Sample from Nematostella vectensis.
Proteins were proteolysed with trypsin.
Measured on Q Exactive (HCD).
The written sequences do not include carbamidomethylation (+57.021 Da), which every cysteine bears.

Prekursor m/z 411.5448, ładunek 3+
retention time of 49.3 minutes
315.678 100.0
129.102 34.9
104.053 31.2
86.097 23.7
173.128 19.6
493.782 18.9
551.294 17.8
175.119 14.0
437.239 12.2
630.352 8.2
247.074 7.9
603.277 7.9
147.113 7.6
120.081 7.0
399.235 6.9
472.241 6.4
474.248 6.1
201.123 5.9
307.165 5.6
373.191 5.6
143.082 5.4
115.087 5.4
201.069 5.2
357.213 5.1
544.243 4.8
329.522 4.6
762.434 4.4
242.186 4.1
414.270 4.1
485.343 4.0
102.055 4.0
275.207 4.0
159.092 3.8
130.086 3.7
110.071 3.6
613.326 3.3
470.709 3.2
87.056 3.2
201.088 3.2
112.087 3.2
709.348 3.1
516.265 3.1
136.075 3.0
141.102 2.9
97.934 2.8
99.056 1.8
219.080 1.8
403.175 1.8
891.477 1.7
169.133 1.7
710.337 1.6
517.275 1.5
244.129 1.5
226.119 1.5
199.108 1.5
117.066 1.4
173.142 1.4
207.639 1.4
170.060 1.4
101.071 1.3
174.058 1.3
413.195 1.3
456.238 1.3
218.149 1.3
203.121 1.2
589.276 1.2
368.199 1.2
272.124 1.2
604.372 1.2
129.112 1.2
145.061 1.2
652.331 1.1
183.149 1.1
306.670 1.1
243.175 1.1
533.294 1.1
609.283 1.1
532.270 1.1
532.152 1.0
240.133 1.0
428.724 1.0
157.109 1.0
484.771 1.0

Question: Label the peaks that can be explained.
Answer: 175.119 [y1 +R] | 533.294 [y4 +AMR] | 630.352 [y5 +P] | 315.678 [y5(2+)] | 373.191 [y6(2+) +D] | 437.239 [y7(2+) +K] | 493.782 [y8(2+) +L] | 329.522 [y8(3+)] | 551.294 [y9(2+) +D] | 247.074 [b2 +MD] | 603.277 [b5 +LKD] | 157.109 [y1-H2O] | 516.265 [y4-NH3] | 613.326 [y5-NH3] | 307.165 [y5-NH3(2+)] | 428.724 [y7-NH3(2+)] | 484.771 [y8-H2O(2+)] | 219.080 [a2] | 242.186 [internal LK] | 244.129 [internal KD] | 357.213 [internal DLK] | 456.238 [internal PAMR] | 472.241 [internal DLKD] | 86.097 [imm(L/I)] | 104.053 [imm(M)] | 112.087 [imm(R-NH3)] | 129.112 [imm(R)]

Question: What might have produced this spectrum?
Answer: MDLKDPAMRR 99%